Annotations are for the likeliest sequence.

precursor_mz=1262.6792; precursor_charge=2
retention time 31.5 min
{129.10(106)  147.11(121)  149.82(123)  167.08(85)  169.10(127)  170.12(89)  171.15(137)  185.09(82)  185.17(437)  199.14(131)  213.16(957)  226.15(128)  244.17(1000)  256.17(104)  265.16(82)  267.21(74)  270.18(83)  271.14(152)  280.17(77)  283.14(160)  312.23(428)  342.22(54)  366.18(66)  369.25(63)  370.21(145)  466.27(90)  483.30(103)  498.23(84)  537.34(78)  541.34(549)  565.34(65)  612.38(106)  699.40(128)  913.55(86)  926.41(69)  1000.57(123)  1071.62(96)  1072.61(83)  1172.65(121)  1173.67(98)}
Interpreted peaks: 147.11: y1, 244.17: y2, 541.34: y5, 612.38: y6, 699.40: y7, 1000.57: y9, 1172.65: y11, 213.16: b2, 312.23: b3, 129.10: y1-H2O, 226.15: y2-H2O, 565.34: b6-NH3, 185.17: a2, 167.08: internal PS-H2O, 169.10: internal PA, 171.15: internal VV-CO, 185.09: internal PS, 199.14: internal VV, 256.17: internal VVG, 271.14: internal VGN, 283.14: internal NPA, 369.25: internal IVVG, 370.21: internal VVGN, 498.23: internal PANTN
Hits:
  VIVVGNPANTNC(cam)LTASK(hib)SAPSIPK (confidence 40%)
Measured neutral mass: 2523.344 Da

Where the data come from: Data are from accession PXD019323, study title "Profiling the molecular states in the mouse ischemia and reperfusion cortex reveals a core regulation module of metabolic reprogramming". Source organism: Mus musculus. Peptides were generated by digestion with trypsin. Recorded with HCD fragmentation (instrument: Q Exactive Plus).